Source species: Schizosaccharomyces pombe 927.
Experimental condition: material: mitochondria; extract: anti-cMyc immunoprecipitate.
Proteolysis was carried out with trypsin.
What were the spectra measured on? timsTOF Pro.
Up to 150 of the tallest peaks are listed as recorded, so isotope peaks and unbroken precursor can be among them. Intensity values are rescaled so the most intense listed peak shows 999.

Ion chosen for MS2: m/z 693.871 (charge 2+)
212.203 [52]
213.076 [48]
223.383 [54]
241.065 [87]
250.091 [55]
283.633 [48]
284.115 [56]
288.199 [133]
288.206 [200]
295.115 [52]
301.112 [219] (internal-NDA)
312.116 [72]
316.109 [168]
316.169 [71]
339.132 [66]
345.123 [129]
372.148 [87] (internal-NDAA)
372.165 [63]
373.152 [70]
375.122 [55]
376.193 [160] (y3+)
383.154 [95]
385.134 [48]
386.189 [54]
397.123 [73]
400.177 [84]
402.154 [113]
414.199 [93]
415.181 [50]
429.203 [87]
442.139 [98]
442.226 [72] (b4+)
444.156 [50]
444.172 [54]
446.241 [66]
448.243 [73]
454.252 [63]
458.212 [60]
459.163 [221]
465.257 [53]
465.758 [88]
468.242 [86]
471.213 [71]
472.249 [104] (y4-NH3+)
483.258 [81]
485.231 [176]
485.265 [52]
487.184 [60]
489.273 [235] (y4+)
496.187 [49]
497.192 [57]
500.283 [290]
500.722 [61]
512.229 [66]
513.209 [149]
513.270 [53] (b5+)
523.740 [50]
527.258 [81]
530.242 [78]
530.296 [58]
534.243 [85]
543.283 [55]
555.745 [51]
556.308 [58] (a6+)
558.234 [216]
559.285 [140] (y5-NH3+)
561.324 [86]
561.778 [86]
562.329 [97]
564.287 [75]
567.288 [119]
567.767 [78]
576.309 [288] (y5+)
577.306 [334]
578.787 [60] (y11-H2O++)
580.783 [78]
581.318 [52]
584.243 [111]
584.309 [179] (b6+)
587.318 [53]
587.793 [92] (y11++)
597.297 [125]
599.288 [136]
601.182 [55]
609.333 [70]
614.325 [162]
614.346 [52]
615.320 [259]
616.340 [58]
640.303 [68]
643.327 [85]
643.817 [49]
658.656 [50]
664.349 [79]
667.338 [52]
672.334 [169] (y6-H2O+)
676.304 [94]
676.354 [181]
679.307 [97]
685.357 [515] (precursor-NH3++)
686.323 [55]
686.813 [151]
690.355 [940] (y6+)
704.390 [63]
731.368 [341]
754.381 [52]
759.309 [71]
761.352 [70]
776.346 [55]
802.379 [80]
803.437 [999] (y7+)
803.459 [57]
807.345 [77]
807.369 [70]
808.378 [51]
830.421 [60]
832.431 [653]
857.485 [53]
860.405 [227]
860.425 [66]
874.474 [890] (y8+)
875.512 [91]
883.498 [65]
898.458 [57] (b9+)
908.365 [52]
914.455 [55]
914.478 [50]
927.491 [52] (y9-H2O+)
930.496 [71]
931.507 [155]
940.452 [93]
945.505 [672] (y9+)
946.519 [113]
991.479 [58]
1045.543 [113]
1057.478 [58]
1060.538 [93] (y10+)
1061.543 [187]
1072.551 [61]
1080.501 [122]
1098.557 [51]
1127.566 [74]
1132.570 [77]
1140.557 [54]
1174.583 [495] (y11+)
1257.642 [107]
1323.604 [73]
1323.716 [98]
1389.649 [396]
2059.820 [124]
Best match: LVNDAALNSLSNR (0.99)
Modifications: none
Elemental formula: C57H99N19O21
Backbone bonds with an ion: 9 of 12
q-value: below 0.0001
Residues whose order the peaks leave open: L1-V2, S11-R13